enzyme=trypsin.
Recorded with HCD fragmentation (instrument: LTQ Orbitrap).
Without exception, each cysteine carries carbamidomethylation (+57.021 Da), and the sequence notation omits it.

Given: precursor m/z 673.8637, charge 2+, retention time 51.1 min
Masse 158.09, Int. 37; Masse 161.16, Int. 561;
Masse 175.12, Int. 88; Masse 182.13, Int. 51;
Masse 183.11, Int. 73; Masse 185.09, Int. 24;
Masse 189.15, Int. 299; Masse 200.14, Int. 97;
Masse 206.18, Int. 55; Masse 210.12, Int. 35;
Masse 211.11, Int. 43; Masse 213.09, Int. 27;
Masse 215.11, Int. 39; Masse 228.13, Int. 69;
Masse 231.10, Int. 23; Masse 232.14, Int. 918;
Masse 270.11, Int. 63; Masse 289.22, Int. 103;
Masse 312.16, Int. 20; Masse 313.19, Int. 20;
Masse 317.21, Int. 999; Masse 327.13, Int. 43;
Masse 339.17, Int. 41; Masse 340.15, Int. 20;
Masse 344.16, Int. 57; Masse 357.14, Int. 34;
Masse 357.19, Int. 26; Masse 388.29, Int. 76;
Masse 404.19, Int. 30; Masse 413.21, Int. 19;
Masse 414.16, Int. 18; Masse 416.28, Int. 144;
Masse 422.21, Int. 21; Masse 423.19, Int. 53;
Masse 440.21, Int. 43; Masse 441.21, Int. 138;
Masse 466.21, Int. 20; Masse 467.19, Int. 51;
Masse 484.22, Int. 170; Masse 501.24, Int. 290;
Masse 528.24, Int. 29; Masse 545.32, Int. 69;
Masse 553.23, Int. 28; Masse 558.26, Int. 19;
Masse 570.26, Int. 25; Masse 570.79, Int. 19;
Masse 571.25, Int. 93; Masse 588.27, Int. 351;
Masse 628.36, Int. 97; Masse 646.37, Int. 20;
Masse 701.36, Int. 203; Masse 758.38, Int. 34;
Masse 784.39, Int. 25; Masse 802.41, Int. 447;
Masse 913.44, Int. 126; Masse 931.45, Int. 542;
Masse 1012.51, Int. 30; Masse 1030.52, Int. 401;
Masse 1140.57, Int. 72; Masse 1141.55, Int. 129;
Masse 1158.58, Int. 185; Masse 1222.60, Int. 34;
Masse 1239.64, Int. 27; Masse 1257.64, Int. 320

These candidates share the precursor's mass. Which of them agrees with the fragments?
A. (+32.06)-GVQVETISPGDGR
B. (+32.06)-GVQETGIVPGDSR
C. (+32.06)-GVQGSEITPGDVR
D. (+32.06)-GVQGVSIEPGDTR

Final answer: A, (+32.06)-GVQVETISPGDGR.

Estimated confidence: high, 90%
Peak annotations: 158.09 = y(1)-NH3; 161.16 = a(2); 175.12 = y(1); 185.09 = int(SP); 189.15 = b(2); 200.14 = int(VQ-CO); 213.09 = int(ET-H2O); 215.11 = y(2)-NH3; 228.13 = int(VQ); 231.10 = int(ET); 232.14 = y(2); 270.11 = int(PGD); 289.22 = a(3); 317.21 = b(3); 327.13 = int(PGDG); 388.29 = a(4); 404.19 = y(4); 416.28 = b(4); 484.22 = y(5)-NH3; 501.24 = y(5); 545.32 = b(5); 570.26 = y(6)-H2O; 570.79 = y(11)-H2O++; 571.25 = y(6)-NH3; 588.27 = y(6); 628.36 = b(6)-H2O; 646.37 = b(6); 701.36 = y(7); 784.39 = y(8)-H2O; 802.41 = y(8); 913.44 = y(9)-H2O; 931.45 = y(9); 1012.51 = y(10)-H2O; 1030.52 = y(10); 1140.57 = y(11)-H2O; 1141.55 = y(11)-NH3; 1158.58 = y(11); 1239.64 = y(12)-H2O; 1257.64 = y(12)